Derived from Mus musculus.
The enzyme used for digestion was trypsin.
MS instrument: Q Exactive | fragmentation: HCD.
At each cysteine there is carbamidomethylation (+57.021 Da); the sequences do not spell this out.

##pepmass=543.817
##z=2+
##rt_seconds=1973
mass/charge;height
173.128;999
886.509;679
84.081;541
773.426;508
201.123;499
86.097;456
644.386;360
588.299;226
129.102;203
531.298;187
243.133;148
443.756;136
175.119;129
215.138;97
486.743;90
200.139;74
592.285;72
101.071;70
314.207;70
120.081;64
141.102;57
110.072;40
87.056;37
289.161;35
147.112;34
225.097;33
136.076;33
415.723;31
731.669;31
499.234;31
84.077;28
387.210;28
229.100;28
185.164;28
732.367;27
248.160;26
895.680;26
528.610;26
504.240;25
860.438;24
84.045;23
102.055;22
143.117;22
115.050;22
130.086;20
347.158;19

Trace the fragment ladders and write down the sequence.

A precursor at m/z 543.817 with charge 2+ means a neutral mass of 1085.619 Da.

Start at 19.018 (water plus a proton) and follow the y series from the C-terminus:
y1 175.119: +156.101 = R
y2 289.161: +114.042 = N
y(n) 531.298: +242.137 = a mass that would fit E + L/I, or K + N
y(n) 644.386: +113.088 = L/I
y(n) 773.426: +129.040 = E
y(n) 886.509: +113.083 = L/I
Taking the last y ion from MH+ leaves 200.12 = a mass that would fit L/I + S, or T + V

With a proton (1.007) as the starting point, the b ladder from the N-terminus reads:
b2 201.123: +200.116 = a mass that would fit L/I + S, or T + V
b3 314.207: +113.084 = L/I

So far the sequence reads <gap 200.116>LEL<gap 242.137>NR, with masses in place of the unread parts. L = Leu or Ile.

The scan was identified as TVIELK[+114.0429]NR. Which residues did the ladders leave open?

200.116: TV, 200.116 by calculation
242.137: K[+114.0429], 242.138 by calculation
Whole peptide: calculated 1085.619 Da, measured 1085.619.

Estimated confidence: confident
Fragment assignments: 84.05: imm. E-H2O, 86.10: imm. L/I, 87.06: imm. N, 102.06: imm. E, 173.13: a2, 175.12: y1, 201.12: b2, 215.14: int(IE-CO), 243.13: int(IE), 289.16: y2, 314.21: b3, 443.76: y6(2+), 531.30: y3, 644.39: y4, 773.43: y5, 886.51: y6